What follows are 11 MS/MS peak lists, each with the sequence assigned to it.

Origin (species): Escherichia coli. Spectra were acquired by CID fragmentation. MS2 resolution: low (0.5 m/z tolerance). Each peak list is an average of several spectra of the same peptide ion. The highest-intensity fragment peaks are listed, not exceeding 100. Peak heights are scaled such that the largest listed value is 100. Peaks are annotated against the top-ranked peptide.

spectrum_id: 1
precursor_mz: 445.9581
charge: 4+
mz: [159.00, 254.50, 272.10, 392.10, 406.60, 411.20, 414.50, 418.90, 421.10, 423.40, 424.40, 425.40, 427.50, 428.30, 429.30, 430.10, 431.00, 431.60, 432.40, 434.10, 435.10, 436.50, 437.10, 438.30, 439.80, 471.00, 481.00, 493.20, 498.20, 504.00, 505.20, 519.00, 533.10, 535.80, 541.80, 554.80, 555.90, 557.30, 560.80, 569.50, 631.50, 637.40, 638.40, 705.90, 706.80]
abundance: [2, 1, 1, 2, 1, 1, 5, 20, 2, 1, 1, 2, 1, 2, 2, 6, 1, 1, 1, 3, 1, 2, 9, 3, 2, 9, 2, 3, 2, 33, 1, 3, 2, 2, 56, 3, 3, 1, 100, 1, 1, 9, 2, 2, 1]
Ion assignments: 159.00 = b(2), 392.10 = y(3), 434.10 = y(7)^2, 471.00 = y(11)^3, 493.20 = y(4), 504.00 = y(12)^3, 541.80 = y(13)^3, 560.80 = y(14)^3, 637.40 = y(10)^2
Best match: TGIVHYDKDVC[+57.0215]TGC[+57.0215]R
ID confidence: 0.99
Other possibilities: none found
Modifications: carbamidomethylation on C11 and carbamidomethylation on C14 | Explained intensity: 70%

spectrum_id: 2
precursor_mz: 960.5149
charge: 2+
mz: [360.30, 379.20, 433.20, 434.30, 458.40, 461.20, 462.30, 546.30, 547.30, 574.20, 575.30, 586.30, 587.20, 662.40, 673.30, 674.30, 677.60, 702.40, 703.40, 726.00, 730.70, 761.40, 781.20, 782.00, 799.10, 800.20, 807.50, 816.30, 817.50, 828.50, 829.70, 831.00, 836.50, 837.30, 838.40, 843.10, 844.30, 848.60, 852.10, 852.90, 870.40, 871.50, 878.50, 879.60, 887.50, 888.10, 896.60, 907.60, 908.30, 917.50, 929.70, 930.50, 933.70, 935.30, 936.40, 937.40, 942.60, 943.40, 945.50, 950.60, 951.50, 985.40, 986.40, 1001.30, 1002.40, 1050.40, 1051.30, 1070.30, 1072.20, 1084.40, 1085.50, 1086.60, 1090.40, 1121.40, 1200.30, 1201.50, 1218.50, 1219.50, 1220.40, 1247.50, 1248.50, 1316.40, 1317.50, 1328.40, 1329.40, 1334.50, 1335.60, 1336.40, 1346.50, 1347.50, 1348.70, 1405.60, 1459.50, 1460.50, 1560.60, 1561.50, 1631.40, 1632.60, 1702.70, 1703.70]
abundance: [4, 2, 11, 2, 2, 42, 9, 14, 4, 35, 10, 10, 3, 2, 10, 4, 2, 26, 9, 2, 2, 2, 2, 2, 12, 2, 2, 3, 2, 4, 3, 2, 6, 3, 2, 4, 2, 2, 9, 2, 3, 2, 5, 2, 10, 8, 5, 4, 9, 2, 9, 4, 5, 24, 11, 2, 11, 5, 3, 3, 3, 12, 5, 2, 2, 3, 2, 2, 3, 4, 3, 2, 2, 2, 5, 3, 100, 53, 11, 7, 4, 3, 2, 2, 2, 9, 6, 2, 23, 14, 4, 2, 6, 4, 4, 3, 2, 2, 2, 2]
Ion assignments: 360.30 = y(4), 433.20 = a(4), 461.20 = b(4), 462.30 = b(4)+i, 546.30 = a(5), 574.20 = b(5), 575.30 = b(5)+i, 586.30 = y(6), 587.20 = y(6)+i, 673.30 = y(7), 702.40 = b(6), 703.40 = b(6)+i, 799.10 = y(15)^2 or b(7), 852.10 = b(16)^2 or b(8)-H2O, 870.40 = b(8), 871.50 = b(8)+i, 887.50 = b(17)^2, 935.30 = y(9), 936.40 = y(9)+i, 985.40 = b(9), 986.40 = b(9)+i, 1050.40 = y(10), 1051.30 = y(10)+i, 1084.40 = b(10), 1085.50 = b(10)+i, 1121.40 = y(11), 1218.50 = y(12), 1219.50 = y(12)+i, 1247.50 = b(11), 1248.50 = b(11)+i, 1334.50 = b(12), 1335.60 = b(12)+i, 1346.50 = y(13), 1347.50 = y(13)+i, 1560.60 = b(14), 1561.50 = b(14)+i, 1702.70 = b(16), 1703.70 = b(16)+i
Best match: Q[-17.0265]LVHLKPADVYSPEAAAK
ID confidence: 0.99
Other possibilities: none found
Modifications: cyclisation to pyroglutamate on Q1 | Explained intensity: 71%

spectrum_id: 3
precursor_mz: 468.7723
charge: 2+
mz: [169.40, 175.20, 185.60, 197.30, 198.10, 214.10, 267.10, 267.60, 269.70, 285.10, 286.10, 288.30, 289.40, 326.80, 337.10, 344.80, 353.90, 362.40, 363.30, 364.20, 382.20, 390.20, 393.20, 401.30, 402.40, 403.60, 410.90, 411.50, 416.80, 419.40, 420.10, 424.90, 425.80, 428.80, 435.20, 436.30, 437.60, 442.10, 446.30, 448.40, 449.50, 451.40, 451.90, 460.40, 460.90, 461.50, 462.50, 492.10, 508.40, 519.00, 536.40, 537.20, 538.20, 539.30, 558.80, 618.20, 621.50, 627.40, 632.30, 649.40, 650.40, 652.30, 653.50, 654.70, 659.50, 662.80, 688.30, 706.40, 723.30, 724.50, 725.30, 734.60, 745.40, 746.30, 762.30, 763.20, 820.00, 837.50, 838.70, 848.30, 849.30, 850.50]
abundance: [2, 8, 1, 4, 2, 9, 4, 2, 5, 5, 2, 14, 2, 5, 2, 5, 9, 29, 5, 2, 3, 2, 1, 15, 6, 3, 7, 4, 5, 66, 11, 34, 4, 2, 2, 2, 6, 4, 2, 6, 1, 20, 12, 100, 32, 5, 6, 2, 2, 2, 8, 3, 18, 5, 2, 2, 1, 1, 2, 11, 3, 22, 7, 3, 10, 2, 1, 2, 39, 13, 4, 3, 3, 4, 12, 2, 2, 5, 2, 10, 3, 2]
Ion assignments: 175.20 = y(1), 214.10 = b(2), 267.10 = b(3)-H2O, 285.10 = b(3), 288.30 = y(2), 362.40 = y(6)^2, 382.20 = b(4)-NH3, 401.30 = y(3), 419.40 = y(7)^2, 536.40 = b(5), 538.20 = y(4), 539.30 = y(4)+i, 649.40 = b(6), 650.40 = b(6)+i, 652.30 = y(5), 706.40 = y(6)-NH3, 723.30 = y(6), 745.40 = b(7)-NH3, 762.30 = b(7), 763.20 = b(7)+i, 837.50 = y(7)
Best match: VNANHIIR
ID confidence: 0.99
Other possibilities: none found
Modifications: none | Explained intensity: 41%

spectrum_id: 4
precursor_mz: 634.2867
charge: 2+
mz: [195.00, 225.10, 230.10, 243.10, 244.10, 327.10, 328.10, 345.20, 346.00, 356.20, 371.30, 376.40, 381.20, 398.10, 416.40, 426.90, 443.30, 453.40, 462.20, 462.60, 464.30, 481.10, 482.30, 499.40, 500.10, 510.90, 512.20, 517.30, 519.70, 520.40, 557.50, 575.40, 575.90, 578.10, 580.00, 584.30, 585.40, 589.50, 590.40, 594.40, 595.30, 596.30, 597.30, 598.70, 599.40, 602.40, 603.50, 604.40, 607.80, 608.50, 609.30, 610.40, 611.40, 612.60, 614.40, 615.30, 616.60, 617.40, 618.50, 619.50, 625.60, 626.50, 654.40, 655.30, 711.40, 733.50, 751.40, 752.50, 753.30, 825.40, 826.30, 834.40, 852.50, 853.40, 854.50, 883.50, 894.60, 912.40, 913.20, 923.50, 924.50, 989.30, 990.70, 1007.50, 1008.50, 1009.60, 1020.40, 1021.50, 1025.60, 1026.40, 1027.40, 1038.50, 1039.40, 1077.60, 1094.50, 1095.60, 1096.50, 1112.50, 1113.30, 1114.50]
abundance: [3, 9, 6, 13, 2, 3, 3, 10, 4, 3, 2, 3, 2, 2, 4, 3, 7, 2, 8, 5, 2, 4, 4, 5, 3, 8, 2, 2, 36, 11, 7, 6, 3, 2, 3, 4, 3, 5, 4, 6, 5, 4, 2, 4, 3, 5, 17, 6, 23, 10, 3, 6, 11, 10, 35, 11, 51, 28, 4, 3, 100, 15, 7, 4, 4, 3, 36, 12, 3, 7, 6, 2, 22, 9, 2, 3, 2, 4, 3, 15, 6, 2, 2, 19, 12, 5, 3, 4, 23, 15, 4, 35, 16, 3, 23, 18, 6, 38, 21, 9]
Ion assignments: 225.10 = y(2)-H2O, 230.10 = b(2), 243.10 = y(2), 327.10 = b(3)-H2O, 328.10 = b(3)-NH3, 345.20 = b(3), 356.20 = y(3), 443.30 = y(4), 499.40 = b(5)-H2O, 510.90 = y(10)-H2O^2, 517.30 = b(5), 519.70 = y(10)^2, 614.40 = y(6), 615.30 = y(6)+i, 625.60 = precursor-H2O^2, 654.40 = b(6), 655.30 = b(6)+i, 711.40 = b(7), 751.40 = y(7), 752.50 = y(7)+i, 825.40 = b(8), 834.40 = y(8)-H2O, 852.50 = y(8), 853.40 = y(8)+i, 912.40 = b(9), 923.50 = y(9), 924.50 = y(9)+i, 1007.50 = b(10)-H2O, 1021.50 = y(10)-NH3, 1025.60 = b(10), 1026.40 = b(10)+i, 1038.50 = y(10), 1039.40 = y(10)+i, 1094.50 = b(11)-H2O, 1112.50 = b(11), 1113.30 = b(11)+i
Best match: TQDATHGNSLSH
ID confidence: 0.99
Other possibilities: none found
Modifications: none | Explained intensity: 59%

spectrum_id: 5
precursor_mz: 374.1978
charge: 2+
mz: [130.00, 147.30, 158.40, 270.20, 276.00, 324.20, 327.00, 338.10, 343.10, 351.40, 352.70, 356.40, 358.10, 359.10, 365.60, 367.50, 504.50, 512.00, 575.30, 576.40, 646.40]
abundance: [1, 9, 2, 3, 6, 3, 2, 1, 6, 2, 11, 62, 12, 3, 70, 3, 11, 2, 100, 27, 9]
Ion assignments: 147.30 = y(1), 276.00 = y(2), 365.60 = precursor-H2O^2, 504.50 = y(4), 575.30 = y(5), 576.40 = y(5)+i, 646.40 = y(6)
Best match: TAADIEK
ID confidence: 0.99
Other possibilities: none found
Modifications: none | Explained intensity: 67%

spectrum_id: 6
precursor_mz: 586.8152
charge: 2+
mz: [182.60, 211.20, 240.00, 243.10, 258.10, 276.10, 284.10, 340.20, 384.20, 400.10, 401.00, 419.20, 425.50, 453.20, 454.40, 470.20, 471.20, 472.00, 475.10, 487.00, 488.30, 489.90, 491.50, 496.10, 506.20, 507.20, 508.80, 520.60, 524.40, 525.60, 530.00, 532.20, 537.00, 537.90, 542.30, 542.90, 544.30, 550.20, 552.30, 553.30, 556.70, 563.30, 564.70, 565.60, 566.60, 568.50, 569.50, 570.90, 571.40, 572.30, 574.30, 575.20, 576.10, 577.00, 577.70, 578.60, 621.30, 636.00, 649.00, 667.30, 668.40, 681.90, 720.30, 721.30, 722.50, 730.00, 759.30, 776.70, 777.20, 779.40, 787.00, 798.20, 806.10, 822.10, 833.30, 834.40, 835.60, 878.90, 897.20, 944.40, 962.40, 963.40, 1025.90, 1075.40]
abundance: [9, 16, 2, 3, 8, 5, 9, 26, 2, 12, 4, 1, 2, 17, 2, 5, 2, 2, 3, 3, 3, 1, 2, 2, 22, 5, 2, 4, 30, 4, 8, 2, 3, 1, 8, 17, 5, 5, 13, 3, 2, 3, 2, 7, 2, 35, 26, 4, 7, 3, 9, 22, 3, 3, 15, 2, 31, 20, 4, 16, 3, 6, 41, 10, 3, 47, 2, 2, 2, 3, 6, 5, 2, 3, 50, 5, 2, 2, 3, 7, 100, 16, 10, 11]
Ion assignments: 211.20 = b(2), 258.10 = y(2)-H2O, 276.10 = y(2), 340.20 = b(3), 453.20 = b(4), 454.40 = b(4)+i, 506.20 = y(4), 507.20 = y(4)+i, 552.30 = b(5), 553.30 = b(5)+i, 577.70 = precursor-H2O^2, 621.30 = y(5), 667.30 = b(6), 668.40 = b(6)+i, 720.30 = y(6), 721.30 = y(6)+i, 833.30 = y(7), 834.40 = y(7)+i, 944.40 = y(8)-H2O, 962.40 = y(8), 963.40 = y(8)+i, 1075.40 = y(9)
Best match: PLELVDMVEK
ID confidence: 0.99
Other possibilities: none found
Modifications: none | Explained intensity: 51%

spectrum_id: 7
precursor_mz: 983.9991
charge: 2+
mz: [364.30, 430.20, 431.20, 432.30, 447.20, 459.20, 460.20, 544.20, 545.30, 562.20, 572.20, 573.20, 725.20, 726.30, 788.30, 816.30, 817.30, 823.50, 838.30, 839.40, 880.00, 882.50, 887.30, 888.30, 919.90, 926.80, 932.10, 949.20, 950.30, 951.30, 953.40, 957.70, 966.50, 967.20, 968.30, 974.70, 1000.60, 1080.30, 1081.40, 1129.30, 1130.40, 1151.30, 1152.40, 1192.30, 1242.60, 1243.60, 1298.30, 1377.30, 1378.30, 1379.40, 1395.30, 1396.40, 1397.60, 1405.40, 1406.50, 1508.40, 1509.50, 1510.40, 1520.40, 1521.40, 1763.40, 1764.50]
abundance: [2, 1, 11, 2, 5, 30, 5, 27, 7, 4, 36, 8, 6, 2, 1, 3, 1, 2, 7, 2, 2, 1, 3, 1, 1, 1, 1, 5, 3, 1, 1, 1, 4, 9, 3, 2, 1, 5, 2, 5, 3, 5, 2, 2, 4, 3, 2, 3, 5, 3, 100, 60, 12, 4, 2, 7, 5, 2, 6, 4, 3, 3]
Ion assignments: 431.20 = a(4), 447.20 = y(4), 459.20 = b(4), 460.20 = b(4)+i, 544.20 = a(5), 562.20 = y(5), 572.20 = b(5), 573.20 = b(5)+i, 725.20 = y(6), 726.30 = y(6)+i, 816.30 = b(7), 817.30 = b(7)+i, 823.50 = y(14)^2, 838.30 = y(7), 839.40 = y(7)+i, 880.00 = y(15)^2, 887.30 = b(8), 888.30 = b(8)+i, 949.20 = y(8)-H2O, 967.20 = y(8), 968.30 = y(8)+i, 1080.30 = y(9), 1081.40 = y(9)+i, 1129.30 = b(10), 1130.40 = b(10)+i, 1151.30 = y(10), 1152.40 = y(10)+i, 1242.60 = b(11), 1243.60 = b(11)+i, 1378.30 = y(12)-NH3, 1379.40 = y(12)-NH3+i, 1395.30 = y(12), 1396.40 = y(12)+i, 1405.40 = b(12), 1406.50 = b(12)+i, 1508.40 = y(13), 1509.50 = y(13)+i, 1520.40 = b(13), 1521.40 = b(13)+i
Best match: Q[-17.0265]PLHIPFAIELYDNEGK
ID confidence: 0.99
Other possibilities: none found
Modifications: cyclisation to pyroglutamate on Q1 | Explained intensity: 87%

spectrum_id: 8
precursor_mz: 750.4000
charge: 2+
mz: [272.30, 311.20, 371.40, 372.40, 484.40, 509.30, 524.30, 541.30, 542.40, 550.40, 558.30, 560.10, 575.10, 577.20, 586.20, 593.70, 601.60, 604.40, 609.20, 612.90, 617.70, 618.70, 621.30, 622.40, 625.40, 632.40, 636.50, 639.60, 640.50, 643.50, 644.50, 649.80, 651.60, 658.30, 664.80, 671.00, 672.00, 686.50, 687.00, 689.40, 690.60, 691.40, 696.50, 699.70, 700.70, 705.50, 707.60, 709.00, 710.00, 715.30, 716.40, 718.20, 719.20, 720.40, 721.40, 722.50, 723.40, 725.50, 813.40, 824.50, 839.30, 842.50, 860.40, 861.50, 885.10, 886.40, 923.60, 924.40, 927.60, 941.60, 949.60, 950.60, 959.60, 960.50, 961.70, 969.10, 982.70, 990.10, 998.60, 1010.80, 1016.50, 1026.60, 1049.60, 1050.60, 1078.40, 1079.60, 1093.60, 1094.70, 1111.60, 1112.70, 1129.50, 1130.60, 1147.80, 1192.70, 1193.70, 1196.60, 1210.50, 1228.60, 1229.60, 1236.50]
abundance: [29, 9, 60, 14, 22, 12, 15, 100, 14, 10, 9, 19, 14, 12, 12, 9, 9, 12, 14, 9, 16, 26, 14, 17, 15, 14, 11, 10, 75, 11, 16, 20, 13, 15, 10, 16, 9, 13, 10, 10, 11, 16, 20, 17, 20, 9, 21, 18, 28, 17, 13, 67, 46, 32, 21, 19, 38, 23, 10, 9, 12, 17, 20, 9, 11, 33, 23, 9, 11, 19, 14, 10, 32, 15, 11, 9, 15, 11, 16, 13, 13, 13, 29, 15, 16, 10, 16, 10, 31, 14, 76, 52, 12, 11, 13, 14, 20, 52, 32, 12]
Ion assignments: 272.30 = y(2), 371.40 = y(3), 372.40 = y(3)+i, 484.40 = y(4), 541.30 = y(5), 542.40 = y(5)+i, 640.50 = y(6), 860.40 = b(7), 861.50 = b(7)+i, 886.40 = y(8), 959.60 = b(8), 960.50 = b(8)+i, 1016.50 = b(9), 1049.60 = y(9), 1050.60 = y(9)+i, 1111.60 = b(10)-H2O, 1112.70 = b(10)-H2O+i, 1129.50 = b(10), 1130.60 = b(10)+i, 1196.60 = y(10), 1228.60 = b(11), 1229.60 = b(11)+i
Best match: TTTFYM[+15.9949]VVGIVPR
ID confidence: 0.99
Other possibilities: none found
Modifications: oxidation on M6 | Explained intensity: 38%

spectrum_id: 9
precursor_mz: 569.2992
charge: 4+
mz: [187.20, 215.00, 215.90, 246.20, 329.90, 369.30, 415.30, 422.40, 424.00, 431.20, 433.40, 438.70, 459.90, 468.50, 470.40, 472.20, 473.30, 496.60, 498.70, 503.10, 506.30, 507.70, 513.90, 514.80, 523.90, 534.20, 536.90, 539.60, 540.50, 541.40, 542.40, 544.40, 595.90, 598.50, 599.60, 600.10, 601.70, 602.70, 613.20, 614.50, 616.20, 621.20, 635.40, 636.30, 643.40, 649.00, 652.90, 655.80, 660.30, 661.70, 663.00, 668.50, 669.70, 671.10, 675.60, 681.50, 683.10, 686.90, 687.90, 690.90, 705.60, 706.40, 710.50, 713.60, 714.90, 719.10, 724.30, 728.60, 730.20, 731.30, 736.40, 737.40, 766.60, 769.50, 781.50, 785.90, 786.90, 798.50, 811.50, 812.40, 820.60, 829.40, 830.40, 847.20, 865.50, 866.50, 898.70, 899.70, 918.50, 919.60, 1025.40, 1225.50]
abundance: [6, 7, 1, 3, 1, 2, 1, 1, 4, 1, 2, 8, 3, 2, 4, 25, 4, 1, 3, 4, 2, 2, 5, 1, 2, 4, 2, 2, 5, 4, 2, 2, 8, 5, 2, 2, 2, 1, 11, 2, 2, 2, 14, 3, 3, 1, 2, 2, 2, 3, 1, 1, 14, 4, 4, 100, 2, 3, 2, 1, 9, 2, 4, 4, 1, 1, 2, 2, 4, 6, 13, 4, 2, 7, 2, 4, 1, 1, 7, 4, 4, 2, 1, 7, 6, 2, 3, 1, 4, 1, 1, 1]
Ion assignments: 187.20 = a(2), 215.00 = b(2), 246.20 = y(2), 472.20 = y(4), 473.30 = y(4)+i, 613.20 = b(11)^2, 635.40 = y(5), 636.30 = y(5)+i, 669.70 = b(12)^2, 681.50 = y(12)^2 or y(18)-H2O^3, 705.60 = b(13)^2, 736.40 = y(6), 737.40 = y(6)+i, 820.60 = b(15)^2, 865.50 = y(7), 866.50 = y(7)+i, 918.50 = y(8)-H2O, 919.60 = y(8)-H2O+i
Best match: TLDEVKPEIAELAETYPEVK
ID confidence: 0.99
Other possibilities: none found
Modifications: none | Explained intensity: 53%

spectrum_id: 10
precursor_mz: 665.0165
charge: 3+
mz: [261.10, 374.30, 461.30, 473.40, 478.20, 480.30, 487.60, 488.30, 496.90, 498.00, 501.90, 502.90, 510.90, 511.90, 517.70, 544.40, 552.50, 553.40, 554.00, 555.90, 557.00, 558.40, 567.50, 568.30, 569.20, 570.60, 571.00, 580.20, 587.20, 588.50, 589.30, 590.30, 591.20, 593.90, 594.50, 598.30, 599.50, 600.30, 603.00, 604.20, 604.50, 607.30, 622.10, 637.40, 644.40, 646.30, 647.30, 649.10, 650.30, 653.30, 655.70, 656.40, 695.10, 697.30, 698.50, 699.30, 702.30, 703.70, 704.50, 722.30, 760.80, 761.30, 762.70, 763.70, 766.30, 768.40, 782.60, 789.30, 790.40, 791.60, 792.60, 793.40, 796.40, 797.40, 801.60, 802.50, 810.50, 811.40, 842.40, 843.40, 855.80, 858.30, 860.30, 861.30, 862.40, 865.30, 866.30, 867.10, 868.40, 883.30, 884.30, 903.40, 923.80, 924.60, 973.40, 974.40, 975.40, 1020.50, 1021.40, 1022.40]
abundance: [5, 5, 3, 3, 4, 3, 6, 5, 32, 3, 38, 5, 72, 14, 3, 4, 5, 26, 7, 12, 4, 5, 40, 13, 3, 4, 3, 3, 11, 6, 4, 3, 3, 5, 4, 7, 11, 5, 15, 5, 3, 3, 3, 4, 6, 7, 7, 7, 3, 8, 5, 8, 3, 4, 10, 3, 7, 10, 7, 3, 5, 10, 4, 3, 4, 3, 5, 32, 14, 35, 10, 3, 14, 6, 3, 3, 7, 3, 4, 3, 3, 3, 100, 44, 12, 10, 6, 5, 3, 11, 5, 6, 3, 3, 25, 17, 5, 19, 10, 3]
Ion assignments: 261.10 = y(3), 510.90 = b(10)^2, 555.90 = y(11)^2, 567.50 = b(11)^2, 580.20 = b(6)-H2O, 587.20 = y(6), 599.50 = y(12)^2, 603.00 = b(12)^2, 697.30 = b(7), 698.50 = y(14)^2, 702.30 = y(7), 703.70 = b(14)^2, 761.30 = b(15)^2, 789.30 = y(8), 790.40 = y(8)+i, 791.60 = y(16)^2, 796.40 = b(8), 797.40 = b(8)+i, 860.30 = y(9), 861.30 = y(9)+i, 865.30 = b(9)-H2O, 883.30 = b(9), 884.30 = b(9)+i, 973.40 = y(10), 974.40 = y(10)+i, 1020.50 = b(10), 1021.40 = b(10)+i
Best match: Q[-17.0265]ATKGEVVSHIASDNVLGGK
ID confidence: 0.99
Other possibilities: none found
Modifications: cyclisation to pyroglutamate on Q1 | Explained intensity: 56%

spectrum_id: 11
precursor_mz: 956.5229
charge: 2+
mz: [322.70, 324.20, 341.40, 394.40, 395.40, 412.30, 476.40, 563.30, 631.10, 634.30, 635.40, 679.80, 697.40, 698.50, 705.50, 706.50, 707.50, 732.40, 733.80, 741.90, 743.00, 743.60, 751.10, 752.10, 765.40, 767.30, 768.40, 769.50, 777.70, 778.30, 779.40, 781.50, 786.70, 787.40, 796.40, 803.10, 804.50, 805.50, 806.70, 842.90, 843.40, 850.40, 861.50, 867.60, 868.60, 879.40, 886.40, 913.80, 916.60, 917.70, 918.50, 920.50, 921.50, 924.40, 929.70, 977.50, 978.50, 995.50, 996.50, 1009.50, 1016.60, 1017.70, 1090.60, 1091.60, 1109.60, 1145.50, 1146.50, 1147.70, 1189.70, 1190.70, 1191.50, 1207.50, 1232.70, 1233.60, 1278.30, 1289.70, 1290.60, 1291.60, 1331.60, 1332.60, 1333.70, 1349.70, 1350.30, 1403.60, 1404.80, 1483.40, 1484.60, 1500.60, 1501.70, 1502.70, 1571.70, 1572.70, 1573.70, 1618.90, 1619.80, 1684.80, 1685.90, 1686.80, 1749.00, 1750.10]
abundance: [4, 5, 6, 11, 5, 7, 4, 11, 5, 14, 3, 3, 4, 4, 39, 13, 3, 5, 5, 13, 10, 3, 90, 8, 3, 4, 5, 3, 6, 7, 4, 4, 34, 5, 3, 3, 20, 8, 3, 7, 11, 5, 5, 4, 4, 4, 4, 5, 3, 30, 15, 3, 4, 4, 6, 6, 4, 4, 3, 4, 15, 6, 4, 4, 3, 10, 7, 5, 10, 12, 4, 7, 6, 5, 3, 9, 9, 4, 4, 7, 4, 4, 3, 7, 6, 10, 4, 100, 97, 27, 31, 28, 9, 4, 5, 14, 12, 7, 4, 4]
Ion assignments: 324.20 = b(3)-NH3, 394.40 = b(4)-H2O, 412.30 = b(4), 476.40 = y(4), 563.30 = y(5), 634.30 = y(6), 635.40 = y(6)+i, 705.50 = y(7), 706.50 = y(7)+i, 741.90 = y(15)-H2O^2, 751.10 = y(15)^2, 767.30 = b(8), 786.70 = y(16)^2, 787.40 = y(8)-NH3, 804.50 = y(8), 805.50 = y(8)+i, 843.40 = y(17)^2, 879.40 = b(9)-NH3, 917.70 = y(9), 977.50 = b(10)-H2O, 995.50 = b(10), 996.50 = b(10)+i, 1016.60 = y(10), 1017.70 = y(10)+i, 1090.60 = b(11)-H2O, 1145.50 = y(11), 1146.50 = y(11)+i, 1189.70 = b(12)-H2O, 1190.70 = b(12)-NH3, 1191.50 = b(12)-NH3+i, 1207.50 = b(12), 1232.70 = y(12), 1233.60 = y(12)+i, 1289.70 = y(13), 1290.60 = y(13)+i, 1331.60 = b(14)-H2O, 1332.60 = b(14)-NH3, 1333.70 = b(14)-NH3+i, 1349.70 = b(14), 1403.60 = y(14), 1500.60 = y(15), 1501.70 = y(15)+i, 1571.70 = y(16), 1572.70 = y(16)+i, 1618.90 = b(17)-H2O, 1619.80 = b(17)-NH3, 1684.80 = y(17), 1685.90 = y(17)+i, 1749.00 = b(18)-NH3, 1750.10 = b(18)-NH3+i
Best match: QVIAPNGSEVLVAASTVEK
ID confidence: 0.99
Other possibilities: none found
Modifications: none | Explained intensity: 74%